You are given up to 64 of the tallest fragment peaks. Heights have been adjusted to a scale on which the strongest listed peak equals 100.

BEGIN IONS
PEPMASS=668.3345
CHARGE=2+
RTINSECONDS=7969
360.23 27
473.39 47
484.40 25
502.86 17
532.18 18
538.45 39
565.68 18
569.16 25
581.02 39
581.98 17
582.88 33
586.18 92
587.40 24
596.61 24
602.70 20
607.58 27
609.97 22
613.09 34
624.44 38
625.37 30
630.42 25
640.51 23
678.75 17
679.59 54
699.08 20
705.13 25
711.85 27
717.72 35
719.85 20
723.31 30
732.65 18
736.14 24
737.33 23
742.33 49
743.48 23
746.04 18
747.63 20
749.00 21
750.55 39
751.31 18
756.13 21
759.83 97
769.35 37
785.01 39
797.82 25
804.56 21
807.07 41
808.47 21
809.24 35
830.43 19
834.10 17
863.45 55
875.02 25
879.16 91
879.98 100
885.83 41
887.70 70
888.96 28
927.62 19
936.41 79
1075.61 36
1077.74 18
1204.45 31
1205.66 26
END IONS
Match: [Acetyl]-MEGILAFDREL - 99%
Elemental formula: C59H94N14O19S
Precursor mass error: +0.3 ppm
Matched intensity: 22%
Bond coverage: 7 of 10
Protein match: Exportin-1 (xpo1, P14068)
Location: 1-11
Observed mass: 1334.654 Da
Residues the ladder does not order: M1-G3, D8-R9
Marked peaks: {"360.23": "b3", "473.39": "b4", "532.18": "y4", "538.45": "b9²⁺", "586.18": "b5", "679.59": "y5", "750.55": "y6", "804.56": "b7", "863.45": "y7", "1075.61": "b9", "1204.45": "b10"}

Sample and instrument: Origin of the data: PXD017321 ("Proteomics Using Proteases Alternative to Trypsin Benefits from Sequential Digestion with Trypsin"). Sample: Schizosaccharomyces pombe OY26. Experimental condition: strain: oy26; material: whole cell lysate; extract: in-gel digest with AspN. The proteins were cleaved with Asp-N. The spectra come from LTQ Orbitrap Elite, and fragmentation was by CID. Fragment masses are of low resolution, good to about 0.5 m/z.